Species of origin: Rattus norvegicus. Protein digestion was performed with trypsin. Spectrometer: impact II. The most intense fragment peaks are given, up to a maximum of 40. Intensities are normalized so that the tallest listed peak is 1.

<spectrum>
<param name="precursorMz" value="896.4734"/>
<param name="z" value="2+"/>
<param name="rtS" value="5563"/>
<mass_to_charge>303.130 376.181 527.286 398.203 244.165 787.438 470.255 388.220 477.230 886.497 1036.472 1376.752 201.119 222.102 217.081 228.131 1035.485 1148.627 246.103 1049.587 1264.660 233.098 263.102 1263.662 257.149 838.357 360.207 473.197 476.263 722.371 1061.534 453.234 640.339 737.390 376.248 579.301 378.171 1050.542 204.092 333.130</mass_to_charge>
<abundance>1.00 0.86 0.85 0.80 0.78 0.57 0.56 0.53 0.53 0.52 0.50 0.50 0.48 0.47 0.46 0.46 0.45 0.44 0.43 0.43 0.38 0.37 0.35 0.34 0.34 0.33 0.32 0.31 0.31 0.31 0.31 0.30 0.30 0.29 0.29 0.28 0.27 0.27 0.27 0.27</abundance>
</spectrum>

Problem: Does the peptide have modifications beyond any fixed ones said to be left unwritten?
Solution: No, there is none to report.

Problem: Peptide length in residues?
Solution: Residues: 17.

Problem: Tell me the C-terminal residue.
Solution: It is lysine (K).

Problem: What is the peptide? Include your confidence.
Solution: STGGILDVYVFLGPEPK
Match probability: 99%

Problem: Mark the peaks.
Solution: {"244.165": "y2", "303.130": "b4", "398.203": "b5-H2O", "453.234": "y4-NH3", "470.255": "y4", "477.230": "int(DVYV)", "527.286": "y5", "787.438": "y7", "886.497": "y8", "1049.587": "y9", "1148.627": "y10", "1263.662": "y11", "1264.660": "y11 isotope", "1376.752": "y12"}

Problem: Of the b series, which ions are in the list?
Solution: b4.

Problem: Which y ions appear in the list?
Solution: y2, y4, y5, y7, y8, y9, y10, y11 and y12.

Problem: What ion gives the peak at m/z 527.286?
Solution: What appears at m/z 527.286 is y5, namely the last 5 residues (GPEPK), charge 1+.

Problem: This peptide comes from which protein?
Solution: Lysosomal alpha-glucosidase (Gaa, Q6P7A9), residues 332 to 348.